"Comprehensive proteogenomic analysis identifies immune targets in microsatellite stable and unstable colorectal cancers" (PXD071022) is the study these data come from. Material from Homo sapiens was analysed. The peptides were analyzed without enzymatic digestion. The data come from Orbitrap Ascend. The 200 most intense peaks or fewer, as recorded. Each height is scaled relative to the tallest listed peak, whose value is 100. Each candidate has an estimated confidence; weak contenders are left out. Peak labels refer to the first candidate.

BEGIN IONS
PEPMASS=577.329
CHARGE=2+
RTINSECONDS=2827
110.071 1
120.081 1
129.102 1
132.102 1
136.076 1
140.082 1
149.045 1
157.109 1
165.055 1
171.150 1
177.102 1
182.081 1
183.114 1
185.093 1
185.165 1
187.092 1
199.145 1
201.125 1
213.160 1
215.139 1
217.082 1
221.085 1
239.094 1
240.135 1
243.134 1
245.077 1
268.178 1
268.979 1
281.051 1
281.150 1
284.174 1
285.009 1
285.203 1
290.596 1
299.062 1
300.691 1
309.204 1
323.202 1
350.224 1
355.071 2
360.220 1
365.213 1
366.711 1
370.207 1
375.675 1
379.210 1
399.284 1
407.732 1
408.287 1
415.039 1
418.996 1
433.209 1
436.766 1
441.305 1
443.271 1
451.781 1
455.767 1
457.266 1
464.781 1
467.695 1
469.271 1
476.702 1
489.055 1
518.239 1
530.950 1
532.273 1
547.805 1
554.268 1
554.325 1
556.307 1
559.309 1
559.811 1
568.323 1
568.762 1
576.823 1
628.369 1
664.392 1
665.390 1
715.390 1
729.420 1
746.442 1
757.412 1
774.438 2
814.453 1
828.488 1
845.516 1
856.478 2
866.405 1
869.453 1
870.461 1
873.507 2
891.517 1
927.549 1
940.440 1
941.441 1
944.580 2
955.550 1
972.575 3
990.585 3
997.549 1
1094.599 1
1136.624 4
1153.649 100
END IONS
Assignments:
1153.649 parent
972.575 b8
774.438 b6
944.580 a8
873.507 b7
856.478 b7-NH3
955.550 b8-NH3
845.516 a7
746.442 a6
757.412 b6-NH3
182.081 y1
136.076 immonium Y
568.323 parent-H2O²⁺
379.210 b6-NH3²⁺
281.150 y2
120.081 immonium F
997.549 y8
441.305 b3
869.453 y7
323.202 b5²⁺
628.369 b5-NH3
268.178 b2-NH3
285.203 b2
870.461 y7 iso1
Interpretation: RKRGFEVVY - 0.90
Elemental formula: C53H84N16O13; Theoretical neutral mass: 1152.6404 Da; Intensity explained: 86%; Source protein: Heat shock protein HSP 90-beta (HSP90AB1, P08238); Taxon: Homo sapiens; Stretches of unproven order: G4-F5